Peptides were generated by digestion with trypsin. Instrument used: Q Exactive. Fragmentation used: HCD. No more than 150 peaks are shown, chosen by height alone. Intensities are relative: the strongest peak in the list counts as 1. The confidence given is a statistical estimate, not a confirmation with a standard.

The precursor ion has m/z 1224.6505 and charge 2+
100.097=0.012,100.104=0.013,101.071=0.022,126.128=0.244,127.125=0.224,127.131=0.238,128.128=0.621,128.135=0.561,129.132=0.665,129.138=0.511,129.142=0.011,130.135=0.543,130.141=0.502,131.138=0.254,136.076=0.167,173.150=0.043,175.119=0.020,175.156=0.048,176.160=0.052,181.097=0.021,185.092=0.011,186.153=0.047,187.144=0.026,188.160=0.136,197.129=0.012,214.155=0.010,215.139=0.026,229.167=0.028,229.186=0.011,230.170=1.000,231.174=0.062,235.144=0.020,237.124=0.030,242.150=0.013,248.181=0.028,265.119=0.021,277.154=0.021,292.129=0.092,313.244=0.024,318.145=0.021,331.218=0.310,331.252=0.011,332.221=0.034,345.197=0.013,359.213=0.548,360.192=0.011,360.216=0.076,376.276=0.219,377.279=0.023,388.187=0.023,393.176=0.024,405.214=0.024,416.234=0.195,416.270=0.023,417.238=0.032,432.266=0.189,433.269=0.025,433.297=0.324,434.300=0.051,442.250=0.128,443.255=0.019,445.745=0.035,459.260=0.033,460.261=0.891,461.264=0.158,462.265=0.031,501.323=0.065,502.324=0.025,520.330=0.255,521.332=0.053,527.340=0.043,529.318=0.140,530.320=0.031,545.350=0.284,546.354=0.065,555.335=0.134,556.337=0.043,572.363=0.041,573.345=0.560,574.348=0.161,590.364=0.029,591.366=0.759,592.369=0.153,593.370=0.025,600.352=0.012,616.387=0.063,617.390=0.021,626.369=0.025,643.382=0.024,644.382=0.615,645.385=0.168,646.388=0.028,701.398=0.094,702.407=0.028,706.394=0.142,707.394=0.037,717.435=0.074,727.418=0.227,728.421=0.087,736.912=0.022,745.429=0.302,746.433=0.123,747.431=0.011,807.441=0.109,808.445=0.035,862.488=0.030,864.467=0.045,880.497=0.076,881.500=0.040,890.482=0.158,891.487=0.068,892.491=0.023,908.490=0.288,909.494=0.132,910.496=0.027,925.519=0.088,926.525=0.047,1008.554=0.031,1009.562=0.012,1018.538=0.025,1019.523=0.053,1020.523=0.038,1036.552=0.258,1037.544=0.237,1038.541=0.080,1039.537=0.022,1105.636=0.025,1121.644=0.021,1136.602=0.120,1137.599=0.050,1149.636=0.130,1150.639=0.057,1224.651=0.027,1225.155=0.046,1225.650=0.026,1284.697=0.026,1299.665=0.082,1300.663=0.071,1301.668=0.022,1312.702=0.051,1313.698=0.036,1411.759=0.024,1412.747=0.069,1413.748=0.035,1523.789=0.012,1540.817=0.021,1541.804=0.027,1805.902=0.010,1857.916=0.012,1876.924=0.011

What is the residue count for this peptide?
18 amino acid residues.

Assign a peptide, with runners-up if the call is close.
[TMT6plex]-ETIATYQLYVETTDASGK[TMT6plex] (near certain, 99%)

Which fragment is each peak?
230.170: whole tag
460.261: b2
591.366: y4
129.132: reporter
128.128: reporter
644.382: b4
128.135: reporter
573.345: b3
359.213: b1
130.135: reporter
129.138: reporter
130.141: reporter
433.297: y2
331.218: a1
745.429: b5
908.490: b6
545.350: a3
1036.552: b7
520.330: y3
131.138: reporter
126.128: reporter
127.131: reporter
727.418: b5-18
127.125: reporter
376.276: y1
432.266: a2
645.385: b4 isotope
136.076: Imm-Y
574.348: b3 isotope
890.482: b6-18
461.264: b2 isotope
592.369: y4 isotope
706.394: y5
555.335: b3-18
909.494: b6 isotope
1149.636: b8
442.250: b2-18
746.433: b5 isotope
1136.602: y9
807.441: y6
292.129: YQ internal
728.421: b5-18 isotope
1299.665: y10
360.216: b1 isotope
880.497: a6
717.435: a5
1300.663: y10 isotope
1412.747: y11
891.487: b6-18 isotope
546.354: a3 isotope
616.387: a4
231.174: whole tag isotope
1150.639: b8 isotope
1019.523: b7-17
521.332: y3 isotope
434.300: y2 isotope
1312.702: b9
1137.599: y9 isotope
1225.155: p(2+) isotope
556.337: b3-18 isotope
881.500: a6 isotope
1020.523: b7-17 isotope
707.394: y5 isotope
1313.698: b9 isotope
1413.748: y11 isotope
808.445: y6 isotope
332.221: a1 isotope
462.265: b2 2nd isotope
1008.554: a7
237.124: TY-28 internal
646.388: b4 2nd isotope
1224.651: p(2+)
910.496: b6 2nd isotope
187.144: TI-28 internal
1225.650: p(2+) 2nd isotope
1284.697: a9
215.139: TI internal
1018.538: b7-18
433.269: a2 isotope
626.369: b4-18
593.370: y4 2nd isotope
393.176: TYQ internal
405.214: YQL internal
1411.759: b10
416.270: y2-17
892.491: b6-18 2nd isotope
377.279: y1 isotope
101.071: Imm-Q
1301.668: y10 2nd isotope
1121.644: a8
1540.817: b11
277.154: LY internal
265.119: TY internal
617.390: a4 isotope
443.255: b2-18 isotope
242.150: QL internal
197.129: TI-18 internal
1857.916: b14
1523.789: b11-17
1009.562: a7 isotope
747.431: b5 2nd isotope
129.142: reporter
214.155: QL-28 internal

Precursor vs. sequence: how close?
With a calculated m/z of 1224.6491, the error comes to +1.1 ppm.

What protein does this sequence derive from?
Cadherin-13 (Cdh13, Q9WTR5), residues 206 to 223 (shared; other genes: 2).